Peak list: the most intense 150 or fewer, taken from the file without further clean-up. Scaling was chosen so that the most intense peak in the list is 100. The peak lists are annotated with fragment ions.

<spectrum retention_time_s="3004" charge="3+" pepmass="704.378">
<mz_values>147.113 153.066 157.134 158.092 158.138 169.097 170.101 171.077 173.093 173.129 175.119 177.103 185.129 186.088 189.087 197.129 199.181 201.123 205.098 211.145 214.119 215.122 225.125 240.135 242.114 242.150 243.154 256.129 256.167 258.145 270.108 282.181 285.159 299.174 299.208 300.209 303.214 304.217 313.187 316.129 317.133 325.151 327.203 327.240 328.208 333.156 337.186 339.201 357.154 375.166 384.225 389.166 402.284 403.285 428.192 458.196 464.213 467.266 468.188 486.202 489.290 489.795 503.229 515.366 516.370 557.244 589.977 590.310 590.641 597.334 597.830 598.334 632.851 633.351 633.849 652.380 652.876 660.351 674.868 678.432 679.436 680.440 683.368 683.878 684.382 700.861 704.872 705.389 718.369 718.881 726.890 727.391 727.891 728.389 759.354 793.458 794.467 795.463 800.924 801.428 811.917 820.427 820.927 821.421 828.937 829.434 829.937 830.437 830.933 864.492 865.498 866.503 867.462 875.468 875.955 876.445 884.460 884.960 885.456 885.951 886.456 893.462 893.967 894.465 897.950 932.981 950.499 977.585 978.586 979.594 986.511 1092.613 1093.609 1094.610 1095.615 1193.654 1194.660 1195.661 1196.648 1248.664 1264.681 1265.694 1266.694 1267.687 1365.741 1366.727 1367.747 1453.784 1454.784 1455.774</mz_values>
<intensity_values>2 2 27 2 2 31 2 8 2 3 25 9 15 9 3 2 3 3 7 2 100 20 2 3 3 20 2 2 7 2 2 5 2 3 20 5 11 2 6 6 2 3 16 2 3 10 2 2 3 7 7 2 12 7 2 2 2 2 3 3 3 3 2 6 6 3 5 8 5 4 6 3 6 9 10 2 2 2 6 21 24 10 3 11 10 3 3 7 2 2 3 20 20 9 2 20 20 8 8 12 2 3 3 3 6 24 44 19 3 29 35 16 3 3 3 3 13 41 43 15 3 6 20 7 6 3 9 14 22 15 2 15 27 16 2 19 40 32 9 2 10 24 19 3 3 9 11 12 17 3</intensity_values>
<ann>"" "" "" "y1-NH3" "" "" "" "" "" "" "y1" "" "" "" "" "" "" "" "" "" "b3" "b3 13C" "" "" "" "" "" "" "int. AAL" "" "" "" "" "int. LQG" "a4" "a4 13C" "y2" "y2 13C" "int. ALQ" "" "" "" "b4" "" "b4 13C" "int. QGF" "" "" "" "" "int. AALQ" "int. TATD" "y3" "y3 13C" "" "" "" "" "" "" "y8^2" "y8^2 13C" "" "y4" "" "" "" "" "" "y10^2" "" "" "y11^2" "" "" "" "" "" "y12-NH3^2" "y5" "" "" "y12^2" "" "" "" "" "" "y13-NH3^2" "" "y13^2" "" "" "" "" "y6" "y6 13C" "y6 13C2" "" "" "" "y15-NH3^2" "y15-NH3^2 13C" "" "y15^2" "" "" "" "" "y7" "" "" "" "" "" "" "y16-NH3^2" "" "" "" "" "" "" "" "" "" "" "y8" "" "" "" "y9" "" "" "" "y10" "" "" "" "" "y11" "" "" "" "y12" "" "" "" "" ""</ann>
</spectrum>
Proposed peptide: AAALQGFSTATDLADYLVKR (prob. 99%)
PTMs: none
Elemental formula: C94H151N25O30
Share of listed intensity explained: 32%
Bonds covered: 16 of 19
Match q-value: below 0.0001
Neutral mass: 2110.112 Da
Order not shown by the fragments: G6-F7

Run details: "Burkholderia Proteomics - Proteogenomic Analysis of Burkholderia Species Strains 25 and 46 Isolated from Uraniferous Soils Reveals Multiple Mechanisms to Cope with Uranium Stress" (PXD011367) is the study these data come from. Sample: Burkholderia sp. H5.7(2011). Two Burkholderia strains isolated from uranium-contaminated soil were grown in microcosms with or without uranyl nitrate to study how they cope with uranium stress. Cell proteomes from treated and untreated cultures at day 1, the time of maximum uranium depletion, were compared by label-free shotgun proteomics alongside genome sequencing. Experimental condition: strain: SRS-46; genome: SAMN08567954; material: cells; treatment: untreated (no uranium); dose: 0 µM uranium; time: 1 day; medium: 4 M medium with 0.04% yeast extract. Digestion protease: trypsin. Instrument = Q Exactive.